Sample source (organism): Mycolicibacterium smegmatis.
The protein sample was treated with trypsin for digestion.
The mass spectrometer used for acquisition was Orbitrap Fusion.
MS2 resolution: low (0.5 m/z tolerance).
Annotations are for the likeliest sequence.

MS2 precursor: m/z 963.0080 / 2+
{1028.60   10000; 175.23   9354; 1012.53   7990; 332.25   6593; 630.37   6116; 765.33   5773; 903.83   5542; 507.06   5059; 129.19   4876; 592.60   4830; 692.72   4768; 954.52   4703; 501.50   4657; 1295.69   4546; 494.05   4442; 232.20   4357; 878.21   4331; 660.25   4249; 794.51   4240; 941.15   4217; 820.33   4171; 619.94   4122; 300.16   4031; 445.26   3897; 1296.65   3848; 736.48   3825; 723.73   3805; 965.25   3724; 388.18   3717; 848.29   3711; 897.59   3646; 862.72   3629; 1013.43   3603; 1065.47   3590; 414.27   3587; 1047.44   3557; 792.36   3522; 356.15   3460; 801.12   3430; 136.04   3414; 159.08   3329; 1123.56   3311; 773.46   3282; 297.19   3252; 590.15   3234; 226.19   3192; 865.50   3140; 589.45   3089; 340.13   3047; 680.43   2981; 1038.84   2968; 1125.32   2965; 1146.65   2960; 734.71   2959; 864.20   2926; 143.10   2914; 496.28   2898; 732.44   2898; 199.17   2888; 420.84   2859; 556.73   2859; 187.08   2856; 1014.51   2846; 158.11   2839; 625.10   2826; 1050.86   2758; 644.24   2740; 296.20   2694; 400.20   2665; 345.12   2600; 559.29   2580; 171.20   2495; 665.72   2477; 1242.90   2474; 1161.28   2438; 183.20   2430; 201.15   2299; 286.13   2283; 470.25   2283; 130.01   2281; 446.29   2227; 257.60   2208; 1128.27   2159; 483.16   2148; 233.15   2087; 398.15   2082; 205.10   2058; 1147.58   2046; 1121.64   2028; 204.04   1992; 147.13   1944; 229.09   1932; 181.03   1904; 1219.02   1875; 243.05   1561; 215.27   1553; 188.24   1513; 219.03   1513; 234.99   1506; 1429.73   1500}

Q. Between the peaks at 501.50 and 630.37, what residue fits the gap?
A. Between the peaks lies a gap of 128.87, matching glutamate (E), for which the residue mass is 129.04.

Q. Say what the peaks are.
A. 175.23 is y1 | 388.18 is y4 | 501.50 is y5 | 630.37 is y6 | 1028.60 is y10 | 201.15 is b2 | 897.59 is b9 | 1295.69 is b13 | 183.20 is b2-H2O | 296.20 is b3-H2O | 1296.65 is b13 M+1

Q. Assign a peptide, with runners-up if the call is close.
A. VTLAGVAERPEGDELAAAR 99%

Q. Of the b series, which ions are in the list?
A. b2, b9 and b13.